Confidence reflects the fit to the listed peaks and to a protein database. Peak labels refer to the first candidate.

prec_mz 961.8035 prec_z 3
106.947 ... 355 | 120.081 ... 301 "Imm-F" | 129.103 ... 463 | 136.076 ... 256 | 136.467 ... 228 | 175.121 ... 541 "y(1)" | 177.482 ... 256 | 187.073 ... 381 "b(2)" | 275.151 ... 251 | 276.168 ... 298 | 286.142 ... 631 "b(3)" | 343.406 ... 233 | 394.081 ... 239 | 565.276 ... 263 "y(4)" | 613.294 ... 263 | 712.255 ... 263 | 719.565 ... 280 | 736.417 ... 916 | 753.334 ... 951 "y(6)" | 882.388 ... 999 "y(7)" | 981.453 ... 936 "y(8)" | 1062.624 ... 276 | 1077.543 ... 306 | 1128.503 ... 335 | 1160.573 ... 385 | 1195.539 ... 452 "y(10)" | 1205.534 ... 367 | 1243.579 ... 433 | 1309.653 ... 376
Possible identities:
  EGVITVEEAKGMETTLDVVEGMQFDR	90%
Elemental formula: C122H199N31O45S2
Error: +7.2 ppm
Explained intensity: 45%
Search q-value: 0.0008
Protein match: Chaperonin GroEL (groL, A0A4V0YRB5)
Precursor neutral mass: 2882.389 Da
Order not fixed by the main ion series: E1-G2, I4-L16, D17-V18, G21-M22, Q23-D25

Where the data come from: Sample details: material: cells; genotype: wild type; treatment: electron donor: ethanol; dose: 20 mM; medium: sulfate basal medium with cobalt and vitamin B12; time: mid-exponential phase. enzyme=trypsin. Spectra from Orbitrap Exploris 480, fragmentation method HCD.